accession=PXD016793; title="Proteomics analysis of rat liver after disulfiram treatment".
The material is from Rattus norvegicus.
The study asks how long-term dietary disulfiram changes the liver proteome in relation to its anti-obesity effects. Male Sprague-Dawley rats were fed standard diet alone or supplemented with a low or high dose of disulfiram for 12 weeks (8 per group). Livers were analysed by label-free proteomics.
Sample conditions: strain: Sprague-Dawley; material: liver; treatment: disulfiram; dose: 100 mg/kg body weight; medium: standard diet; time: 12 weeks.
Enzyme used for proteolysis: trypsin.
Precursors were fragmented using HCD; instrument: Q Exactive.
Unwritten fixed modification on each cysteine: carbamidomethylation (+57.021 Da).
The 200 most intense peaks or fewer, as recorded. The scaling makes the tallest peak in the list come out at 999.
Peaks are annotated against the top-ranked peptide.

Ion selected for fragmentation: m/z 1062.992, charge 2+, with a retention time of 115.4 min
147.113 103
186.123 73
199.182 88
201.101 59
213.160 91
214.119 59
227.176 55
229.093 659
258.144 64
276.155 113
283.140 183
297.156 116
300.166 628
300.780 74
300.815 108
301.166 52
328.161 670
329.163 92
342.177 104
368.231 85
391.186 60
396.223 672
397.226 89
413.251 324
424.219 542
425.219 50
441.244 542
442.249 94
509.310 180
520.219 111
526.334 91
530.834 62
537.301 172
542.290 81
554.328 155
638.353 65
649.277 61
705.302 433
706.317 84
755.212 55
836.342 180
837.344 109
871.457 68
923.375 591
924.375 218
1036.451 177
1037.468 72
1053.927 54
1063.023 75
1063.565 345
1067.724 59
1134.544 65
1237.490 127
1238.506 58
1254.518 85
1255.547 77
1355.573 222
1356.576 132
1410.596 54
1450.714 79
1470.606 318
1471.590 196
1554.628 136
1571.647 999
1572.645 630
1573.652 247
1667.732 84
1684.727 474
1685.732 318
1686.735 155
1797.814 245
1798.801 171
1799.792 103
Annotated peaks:
y(1)	147.113
int NV-CO	186.123
int LI-CO	199.182
a(3)	201.101
int VL	213.160
int NV	214.119
int LI	227.176
b(3)	229.093
y(2)-H2O	258.144
y(2)	276.155
a(4)	300.166
b(4)	328.161
b(4) M+1	329.163
y(3)	391.186
a(5)	413.251
b(5)-NH3	424.219
b(5)-NH3 M+1	425.219
b(5)	441.244
b(5) M+1	442.249
y(4)	520.219
a(6)	526.334
b(6)-NH3	537.301
b(6)	554.328
b(7)-NH3	638.353
y(6)	705.302
y(7)	836.342
y(7) M+1	837.344
b(9)	871.457
y(8)	923.375
y(8) M+1	924.375
y(9)	1036.451
y(10)-NH3	1237.490
y(10)	1254.518
y(11)	1355.573
y(11) M+1	1356.576
y(12)	1470.606
y(13)-NH3	1554.628
y(13)	1571.647
y(13) M+1	1572.645
y(13) M+2	1573.652
y(14)	1684.727
y(14) M+1	1685.732
y(14) M+2	1686.735
y(15)	1797.814
Assignment: GGNVLITDTW[Dioxidation]ISMGQEDEK (0.90)
Modified residues: dioxidation on W10; Elemental formula: C89H141N23O35S; Backbone bonds with an ion: 15 of 18; Precursor neutral mass: 2123.969 Da; Stretches of unproven order: G1-N3, G14-Q15